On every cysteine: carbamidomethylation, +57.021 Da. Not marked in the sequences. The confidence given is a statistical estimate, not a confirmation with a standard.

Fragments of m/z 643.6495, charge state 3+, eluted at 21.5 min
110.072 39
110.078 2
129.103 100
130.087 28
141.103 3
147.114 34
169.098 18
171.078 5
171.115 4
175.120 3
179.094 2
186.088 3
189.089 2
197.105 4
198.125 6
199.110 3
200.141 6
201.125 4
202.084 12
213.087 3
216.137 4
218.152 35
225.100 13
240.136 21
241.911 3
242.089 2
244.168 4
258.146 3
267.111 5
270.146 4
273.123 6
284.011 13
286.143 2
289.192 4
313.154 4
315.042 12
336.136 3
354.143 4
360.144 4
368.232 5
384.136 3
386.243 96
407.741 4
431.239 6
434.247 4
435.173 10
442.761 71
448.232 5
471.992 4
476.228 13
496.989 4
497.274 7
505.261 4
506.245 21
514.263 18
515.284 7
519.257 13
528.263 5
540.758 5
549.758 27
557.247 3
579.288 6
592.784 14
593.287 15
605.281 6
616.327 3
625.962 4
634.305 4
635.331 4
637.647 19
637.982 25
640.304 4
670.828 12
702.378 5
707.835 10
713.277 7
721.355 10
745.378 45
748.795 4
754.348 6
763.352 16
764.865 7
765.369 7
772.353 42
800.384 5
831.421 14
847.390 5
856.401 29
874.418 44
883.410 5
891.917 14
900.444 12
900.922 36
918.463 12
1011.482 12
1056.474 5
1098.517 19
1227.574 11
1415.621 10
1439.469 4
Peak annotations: y1 (147.114); y2 (218.152); y3 (289.192); y4 (386.243); y5 (515.284); y5^2 (258.146); y7 (745.378); y8 (874.418); y9 (1011.482); y9^2 (506.245); y10 (1098.517); y10^2 (549.758); y11 (1227.574); y12^2 (670.828); y13^2 (721.355); y14^2 (764.865); y15^2 (800.384); y17^2 (900.922); b2 (216.137); b7 (702.378); b8 (831.421); b9 (918.463); b10^2 (528.263); b11^2 (592.784); b13^2 (707.835); b14^2 (772.353); b16^2 (856.401); b17^2 (891.917); y1-18 (129.103); y1-17 (130.087); y2-18 (200.141); y2-17 (201.125); y4-18 (368.232); y5-18 (497.274); y10-18^2 (540.758); y11-18^2 (605.281); b2-18 (198.125); b2-17 (199.110); b3-17 (313.154); b6-18^2 (286.143); b9-18 (900.444); b10-18^2 (519.257); b12-18^2 (634.305); b14-18^2 (763.352); b16-18^2 (847.390); b17-17^2 (883.410); prec-18^3 (637.647); prec-17^3 (637.982); internal PA-28 (141.103); internal PA (169.098); internal ST-18 (171.078); internal NA (186.088); internal ST (189.089); internal SH-28 (197.105); internal SN (202.084); internal SH (225.100); internal PAA (240.136); internal HE (267.111); internal SNA (273.123); internal ESH (354.143); internal ETE (360.144); imm(H) (110.072); b11^2+i (593.287); y14^2+i (765.369)
First choice: KSNASTLESHETEEPAAK (99%)
PTMs: none | Monoisotopic mass: 1927.9123 Da | Matched intensity: 80% | Backbone bonds with an ion: 16 of 17 | Source protein: tRNA (adenine(58)-N(1))-methyltransferase non-catalytic subunit TRM6 (TRMT6, Q9UJA5) | Location: 471-488 | Organism: Homo sapiens | Measured neutral mass: 1927.927 Da | Order not fixed by the main ion series: T12-E13

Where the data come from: organism=Homo sapiens. MS/MS fragmentation: HCD.